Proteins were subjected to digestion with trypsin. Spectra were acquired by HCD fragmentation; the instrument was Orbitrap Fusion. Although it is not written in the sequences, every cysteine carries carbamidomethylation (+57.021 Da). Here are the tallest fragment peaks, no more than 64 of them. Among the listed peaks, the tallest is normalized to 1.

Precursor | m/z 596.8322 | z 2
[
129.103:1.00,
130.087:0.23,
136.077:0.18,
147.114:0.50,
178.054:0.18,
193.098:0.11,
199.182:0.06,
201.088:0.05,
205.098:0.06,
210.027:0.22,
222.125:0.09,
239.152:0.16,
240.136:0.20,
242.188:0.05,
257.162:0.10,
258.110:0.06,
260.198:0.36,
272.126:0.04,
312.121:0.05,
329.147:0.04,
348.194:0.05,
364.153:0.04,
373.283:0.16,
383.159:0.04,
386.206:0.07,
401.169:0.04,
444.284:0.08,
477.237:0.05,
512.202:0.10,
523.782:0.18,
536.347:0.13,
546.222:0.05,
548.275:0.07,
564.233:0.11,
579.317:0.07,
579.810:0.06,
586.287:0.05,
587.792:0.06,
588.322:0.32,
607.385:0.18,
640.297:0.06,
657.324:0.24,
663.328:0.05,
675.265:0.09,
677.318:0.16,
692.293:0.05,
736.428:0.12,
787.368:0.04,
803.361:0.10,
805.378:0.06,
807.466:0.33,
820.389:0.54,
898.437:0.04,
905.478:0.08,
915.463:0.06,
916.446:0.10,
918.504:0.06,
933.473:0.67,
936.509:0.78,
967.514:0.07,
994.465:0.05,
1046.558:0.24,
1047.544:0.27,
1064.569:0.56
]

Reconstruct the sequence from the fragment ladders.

Converting the precursor at m/z 596.8322 (2+) to neutral mass gives 1191.650 Da.

The y series goes from the C-terminus, and its starting value is water plus a proton (19.018):
y1 147.114: +128.096 = K
y2 260.198: +113.084 = L/I
y3 373.283: +113.085 = L/I
y4 536.347: +163.064 = Y
y5 607.385: +71.038 = A
y6 736.428: +129.043 = E
y7 807.466: +71.038 = A
y8 936.509: +129.043 = E
y9 1064.569: +128.060 = Q
End of the y ladder to MH+: 128.09 = K

b series, N-terminal residue first, counted from a proton (1.007):
b2 257.162: +256.155 = perhaps K + Q (order unknown)
b3 386.206: +129.044 = E
b5 586.287: +200.081 = perhaps A + E (order unknown)
b6 657.324: +71.037 = A
b7 820.389: +163.065 = Y
b8 933.473: +113.084 = L/I
b9 1046.558: +113.085 = L/I
MH+ - H2O - last b ion: 128.09 = K

The sequence assigned to this spectrum is KQEAEAYLIK, and its computed mass is 1191.650 Da. The mass differences alone cannot distinguish L from I.

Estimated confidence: 0.99
Peak annotations:
129.103 y1-18
130.087 y1-17
136.077 Imm-Y
147.114 y1
201.088 int EA
239.152 b2-18
240.136 b2-17
242.188 y2-18
257.162 b2
258.110 int QE
260.198 y2
272.126 int AEA
329.147 int QEA
348.194 int AYL
364.153 int EAY
373.283 y3
386.206 b3
401.169 int EAEA
477.237 int EAYL
523.782 b9^2+
536.347 y4
586.287 b5
588.322 prec-17^2+
607.385 y5
640.297 b6-17
657.324 b6
736.428 y6
803.361 b7-17
807.466 y7
820.389 b7
905.478 a8
915.463 b8-18
916.446 b8-17
918.504 y8-18
933.473 b8
936.509 y8
1046.558 b9
1047.544 y9-17
1064.569 y9